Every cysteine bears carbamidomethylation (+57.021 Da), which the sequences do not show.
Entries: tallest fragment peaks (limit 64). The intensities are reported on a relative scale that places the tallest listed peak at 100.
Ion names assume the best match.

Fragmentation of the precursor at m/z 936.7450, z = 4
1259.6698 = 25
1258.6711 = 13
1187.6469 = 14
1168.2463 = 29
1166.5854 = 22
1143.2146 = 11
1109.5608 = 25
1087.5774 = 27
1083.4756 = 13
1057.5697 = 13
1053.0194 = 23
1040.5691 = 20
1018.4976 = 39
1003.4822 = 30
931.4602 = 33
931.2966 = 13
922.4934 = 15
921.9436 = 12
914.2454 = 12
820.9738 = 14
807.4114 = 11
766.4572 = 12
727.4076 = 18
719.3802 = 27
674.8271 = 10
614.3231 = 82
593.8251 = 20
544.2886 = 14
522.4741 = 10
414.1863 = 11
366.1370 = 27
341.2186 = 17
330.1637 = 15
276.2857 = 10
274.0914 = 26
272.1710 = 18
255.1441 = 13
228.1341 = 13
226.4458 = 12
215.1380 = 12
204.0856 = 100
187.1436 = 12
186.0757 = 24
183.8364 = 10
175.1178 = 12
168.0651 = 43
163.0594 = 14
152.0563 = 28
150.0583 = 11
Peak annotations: 175.1178 y1 +R | 272.1710 y2 +P | 719.3802 y6 | 931.4602 y8 +PD | 1018.4976 y9 +S | 921.9436 y16++ | 1003.4822 y17++ +Y | 1053.0194 y18++ +V | 1109.5608 y19++ +L | 1166.5854 y20++ +N | 1087.5774 b9 | 544.2886 b9++ | 593.8251 b10++ +V | 255.1441 y2-NH3 | 922.4934 b8-H2O | 1057.5697 b18-H2O++ | 215.1380 a2 | 341.2186 internal LLN
Shortlist:
- EIQKLAEQFVLLNLVYETTDKHLSPDGQYVPR: 90%
Theoretical neutral mass: 3742.9570 Da
Intensity explained: 36%
Cleavages seen: 12 of 31
Residues the ladder does not order: E1-F9, E17-L23, P25-D26, G27-V30

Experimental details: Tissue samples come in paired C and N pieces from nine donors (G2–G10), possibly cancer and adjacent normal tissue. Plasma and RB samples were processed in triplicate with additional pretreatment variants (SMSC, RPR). Digested with trypsin. Spectra were acquired by HCD fragmentation.